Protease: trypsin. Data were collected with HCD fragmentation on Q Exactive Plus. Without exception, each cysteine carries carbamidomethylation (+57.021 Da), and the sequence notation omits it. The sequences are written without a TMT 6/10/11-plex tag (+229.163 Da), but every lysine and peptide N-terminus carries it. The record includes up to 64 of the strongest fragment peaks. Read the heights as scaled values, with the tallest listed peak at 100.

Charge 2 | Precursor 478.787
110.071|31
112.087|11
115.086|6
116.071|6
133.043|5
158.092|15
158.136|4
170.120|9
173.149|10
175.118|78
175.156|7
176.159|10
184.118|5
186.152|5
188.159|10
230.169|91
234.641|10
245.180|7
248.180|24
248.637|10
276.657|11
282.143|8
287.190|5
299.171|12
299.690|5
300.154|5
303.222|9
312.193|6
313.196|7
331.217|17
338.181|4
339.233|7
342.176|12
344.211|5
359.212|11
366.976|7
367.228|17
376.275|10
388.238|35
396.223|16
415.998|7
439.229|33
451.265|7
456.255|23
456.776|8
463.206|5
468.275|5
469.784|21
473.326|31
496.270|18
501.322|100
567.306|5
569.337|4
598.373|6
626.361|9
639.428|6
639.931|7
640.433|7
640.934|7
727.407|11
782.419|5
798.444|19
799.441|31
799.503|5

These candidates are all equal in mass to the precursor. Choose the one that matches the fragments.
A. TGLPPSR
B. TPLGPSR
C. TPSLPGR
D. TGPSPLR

Option A: TGLPPSR.

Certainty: 0.95
Peaks accounted for: 112.087 [imm(R-NH3)], 158.092 [y1-NH3], 175.118 [y1], 230.169 [whole tag], 276.657 [y5-NH3²⁺], 282.143 [internal-PPS], 303.222 [a1], 331.217 [b1], 342.176 [y3-NH3], 388.238 [b2], 439.229 [y4-NH3], 456.255 [y4], 469.784 [precursor-H2O²⁺], 473.326 [a3], 501.322 [b3], 569.337 [y5], 598.373 [b4], 626.361 [y6]